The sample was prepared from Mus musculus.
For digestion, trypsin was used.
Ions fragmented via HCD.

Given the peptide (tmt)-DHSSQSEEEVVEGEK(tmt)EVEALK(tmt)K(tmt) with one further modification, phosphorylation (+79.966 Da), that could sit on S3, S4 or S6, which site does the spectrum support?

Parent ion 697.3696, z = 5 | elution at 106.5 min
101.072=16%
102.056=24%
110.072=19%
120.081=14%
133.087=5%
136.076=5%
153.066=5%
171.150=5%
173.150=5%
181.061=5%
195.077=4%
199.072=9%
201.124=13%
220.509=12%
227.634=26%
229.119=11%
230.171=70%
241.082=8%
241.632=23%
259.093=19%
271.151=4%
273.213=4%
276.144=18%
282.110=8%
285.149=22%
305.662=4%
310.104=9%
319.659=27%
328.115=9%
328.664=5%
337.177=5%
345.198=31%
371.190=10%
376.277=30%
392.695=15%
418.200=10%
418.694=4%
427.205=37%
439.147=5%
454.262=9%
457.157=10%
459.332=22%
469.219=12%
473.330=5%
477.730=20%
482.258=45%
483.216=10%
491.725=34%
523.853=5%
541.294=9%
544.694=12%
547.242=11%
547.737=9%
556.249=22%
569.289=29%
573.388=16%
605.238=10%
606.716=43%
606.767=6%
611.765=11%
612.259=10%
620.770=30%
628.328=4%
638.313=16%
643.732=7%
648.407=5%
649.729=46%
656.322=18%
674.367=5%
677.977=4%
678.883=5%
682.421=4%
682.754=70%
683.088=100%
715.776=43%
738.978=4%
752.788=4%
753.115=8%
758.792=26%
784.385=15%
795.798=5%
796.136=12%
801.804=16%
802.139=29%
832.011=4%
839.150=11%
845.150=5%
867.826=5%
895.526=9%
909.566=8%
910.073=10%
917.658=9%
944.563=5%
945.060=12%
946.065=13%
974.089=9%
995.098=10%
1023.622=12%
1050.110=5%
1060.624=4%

Assigned site S6: (tmt)-DHSSQS(ph)EEEVVEGEK(tmt)EVEALK(tmt)K(tmt). Compatible with b5++ at 392.695, b4 at 656.322 and b5 at 784.385: S6. Not compatible: S4. There is a fit between b3++ at 285.149, b3 at 569.289 and b4 at 656.322 and S6, and none between b3++ at 285.149, b3 at 569.289 and b4 at 656.322 and S3.

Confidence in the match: 99%
Marked peaks: 101.072: imm. Q; 102.056: imm. E; 110.072: imm. H; 201.124: int. EV-CO; 229.119: int. EV; 230.171: tag ion; 241.082: int. EE-H2O; 241.632: b2++; 259.093: int. EE; 276.144: b3-H2O++; 285.149: b3++; 319.659: b4-H2O++; 328.664: b4++; 345.198: b1; 376.277: y1; 392.695: b5++; 427.205: b6-H3PO4++; 454.262: a2; 459.332: y4++; 482.258: b2; 491.725: b7-H3PO4++; 523.853: y5++; 541.294: a3; 544.694: y8+++; 556.249: b8-H3PO4++; 569.289: b3; 573.388: y6++; 605.238: b8++; 606.716: y10+++; 620.770: b9-H3PO4++; 628.328: a4; 638.313: b4-H2O; 649.729: y11+++; 656.322: b4; 682.754: y12+++; 683.088: y12+++ M+1; 715.776: y13+++; 758.792: y14+++; 784.385: b5; 801.804: y15+++; 802.139: y15+++ M+1; 909.566: y10++; 910.073: y10++ M+1; 917.658: y4; 974.089: y11++; 1023.622: y12++